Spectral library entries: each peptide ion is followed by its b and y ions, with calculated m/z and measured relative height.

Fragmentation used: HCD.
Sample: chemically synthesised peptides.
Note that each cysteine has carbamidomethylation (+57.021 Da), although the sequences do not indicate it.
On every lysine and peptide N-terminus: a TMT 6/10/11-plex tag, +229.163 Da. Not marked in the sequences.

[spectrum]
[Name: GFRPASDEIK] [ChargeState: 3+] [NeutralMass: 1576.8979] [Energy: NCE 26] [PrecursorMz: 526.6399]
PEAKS
245.184;1.0 y2^2
295.684;13.0 b3^2
376.276;23.0 y1
379.729;1.0 b5^2
423.245;3.0 b6^2
434.260;2.0 b2
480.759;100.0 b7^2
489.360;23.0 y2
494.779;4.0 y7^2
545.280;19.0 b8^2
590.361;2.0 b3
601.822;4.0 b9^2
618.402;51.0 y3
733.429;7.0 y4
820.461;7.0 y5
891.498;2.0 y6
960.510;1.0 b7
988.551;5.0 y7
1089.553;2.0 b8

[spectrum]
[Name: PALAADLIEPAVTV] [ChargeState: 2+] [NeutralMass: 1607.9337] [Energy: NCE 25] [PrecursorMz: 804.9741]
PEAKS
219.134;10.0 y2
318.202;4.0 y3
486.292;42.0 y5
511.344;2.0 b3
582.381;2.0 b4
615.335;5.0 y6
653.418;3.0 b5
768.445;10.0 b6
881.529;21.0 b7
994.613;34.0 b8
1123.656;100.0 b9
1291.746;5.0 b11
1390.814;5.0 b12

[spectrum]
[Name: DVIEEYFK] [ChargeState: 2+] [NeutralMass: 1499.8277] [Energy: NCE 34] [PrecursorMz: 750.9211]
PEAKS
345.197;84.0 b1
376.276;53.0 y1
444.266;81.0 b2
523.344;40.0 y2
557.350;61.0 b3
686.407;97.0 y3
815.450;100.0 y4
944.493;52.0 y5
978.498;33.0 b6
1057.577;46.0 y6
1125.567;12.0 b7
1156.645;27.0 y7

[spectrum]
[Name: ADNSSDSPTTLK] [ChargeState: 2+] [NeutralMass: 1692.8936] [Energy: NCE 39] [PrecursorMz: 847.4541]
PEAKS
301.207;30.0 b1
376.276;91.0 y1
416.234;77.0 b2
489.360;41.0 y2
530.277;20.0 b3
590.407;24.0 y3
617.309;16.0 b4
691.455;5.0 y4
704.341;13.0 b5
788.508;45.0 y5
819.368;100.0 b6
875.540;57.0 y6
906.400;40.0 b7
990.567;8.0 y7
1077.599;8.0 y8
1104.501;7.0 b9
1164.631;6.0 y9
1205.548;6.0 b10
1278.674;6.0 y10
1318.632;4.0 b11

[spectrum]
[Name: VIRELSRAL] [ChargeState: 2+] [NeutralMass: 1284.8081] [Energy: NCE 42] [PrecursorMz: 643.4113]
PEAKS
132.102;21.9 y1
203.139;20.3 y2
329.239;85.9 b1
359.240;10.9 y3
364.237;10.9 b4^2
420.779;9.4 b5^2
422.754;9.4 y7^2
442.323;43.8 b2
446.272;25.0 y4
464.295;15.6 b6^2
479.296;14.1 y8^2
542.345;100.0 b7^2
559.356;40.6 y5
577.864;39.1 b8^2
598.424;18.8 b3
688.399;28.1 y6
727.466;15.6 b4
840.550;6.2 b5
844.500;7.8 y7
927.582;21.9 b6
957.584;9.4 y8

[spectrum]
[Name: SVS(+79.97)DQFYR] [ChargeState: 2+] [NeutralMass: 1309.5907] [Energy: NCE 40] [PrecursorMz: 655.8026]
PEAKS
175.119;93.0 y1
317.202;41.0 b1
338.182;18.0 y2
416.271;19.0 b2
485.251;5.0 y3
613.309;100.0 y4
698.296;3.0 b4
826.355;6.0 b5
973.423;2.0 b6

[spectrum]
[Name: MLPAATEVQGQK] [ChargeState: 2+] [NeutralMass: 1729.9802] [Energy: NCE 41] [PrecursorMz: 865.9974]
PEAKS
361.211;100.0 b1
376.276;36.0 y1
474.295;41.0 b2
504.334;10.0 y2
545.309;2.0 y8^2
561.356;24.0 y3
571.348;3.0 b3
629.354;13.0 y10^2
642.385;12.0 b4
689.414;15.0 y4
713.422;7.0 b5
788.483;10.0 y5
814.469;5.0 b6
917.525;5.0 y6
943.512;7.0 b7
1018.573;4.0 y7
1089.610;5.0 y8
1160.647;2.0 y9
1257.700;12.0 y10

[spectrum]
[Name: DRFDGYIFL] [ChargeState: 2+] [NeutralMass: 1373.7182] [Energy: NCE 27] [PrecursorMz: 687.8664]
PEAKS
132.102;4.0 y1
279.170;47.0 y2
345.197;8.0 b1
382.200;58.0 b4^2
392.254;3.0 y3
410.711;3.0 b5^2
492.243;16.0 b6^2
501.298;2.0 b2
548.785;73.0 b7^2
612.339;2.0 y5
622.319;100.0 b8^2
763.394;10.0 b4
983.478;8.0 b6
1030.536;3.0 y8
1096.562;20.0 b7
1243.631;2.0 b8

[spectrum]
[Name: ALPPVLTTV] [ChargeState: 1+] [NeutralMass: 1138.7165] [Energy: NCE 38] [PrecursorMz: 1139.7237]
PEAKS
219.134;3.0 y2
301.207;100.0 b1
414.291;90.0 b2
511.344;11.0 b3
629.387;3.0 y6
707.465;7.0 b5
726.440;29.0 y7
820.549;3.0 b6

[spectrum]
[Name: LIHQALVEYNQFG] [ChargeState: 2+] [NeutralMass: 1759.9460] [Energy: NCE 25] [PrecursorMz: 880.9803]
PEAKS
223.108;2.0 y2
351.166;6.0 y3
453.292;15.0 b6^2
456.338;5.0 b2
465.209;5.0 y4
502.826;15.0 b7^2
567.348;44.0 b8^2
593.397;7.0 b3
628.273;3.0 y5
648.879;21.0 b9^2
705.901;39.0 b10^2
721.456;8.0 b4
757.315;4.0 y6
769.930;100.0 b11^2
792.493;11.0 b5
843.464;29.0 b12^2
856.384;2.0 y7
905.577;17.0 b6
1004.645;28.0 b7
1133.688;18.0 b8
1296.751;9.0 b9
1410.794;8.0 b10

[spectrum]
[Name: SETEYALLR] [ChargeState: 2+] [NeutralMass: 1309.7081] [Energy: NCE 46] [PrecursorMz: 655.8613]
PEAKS
175.119;81.0 y1
288.203;9.0 y2
317.202;14.0 b1
401.287;5.0 y3
446.245;27.0 b2
472.324;6.0 y4
547.292;25.0 b3
635.388;14.0 y5
676.335;100.0 b4
839.398;46.0 b5
865.478;6.0 y7
910.436;17.0 b6
994.520;2.0 y8

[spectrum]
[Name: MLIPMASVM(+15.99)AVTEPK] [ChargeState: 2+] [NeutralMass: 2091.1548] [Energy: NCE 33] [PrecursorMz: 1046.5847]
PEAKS
361.211;16.0 b1
376.276;9.0 y1
473.328;61.0 y2
474.295;54.0 b2
587.379;100.0 b3
602.371;9.0 y3
703.419;19.0 y4
753.399;5.0 y12^2
802.487;6.0 y5
815.472;5.0 b5
873.524;7.0 y6
886.509;6.0 b6
973.541;4.0 b7
1020.560;2.0 y7
1072.610;3.0 b8
1505.791;13.0 y12
1619.841;3.0 b13

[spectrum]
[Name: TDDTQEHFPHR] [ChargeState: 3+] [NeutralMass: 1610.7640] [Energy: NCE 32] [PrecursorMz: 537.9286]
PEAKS
175.119;42.0 y1
312.178;6.0 y2
347.183;24.0 y5^2
409.231;100.0 y3
411.704;7.0 y6^2
446.245;13.0 b2
526.257;34.0 y8^2
528.743;69.0 b7^2
556.299;50.0 y4
561.272;45.0 b3
602.278;16.0 b8^2
662.319;19.0 b4
693.358;26.0 y5
719.333;13.0 b10^2
790.378;23.0 b5
822.401;16.0 y6
919.421;52.0 b6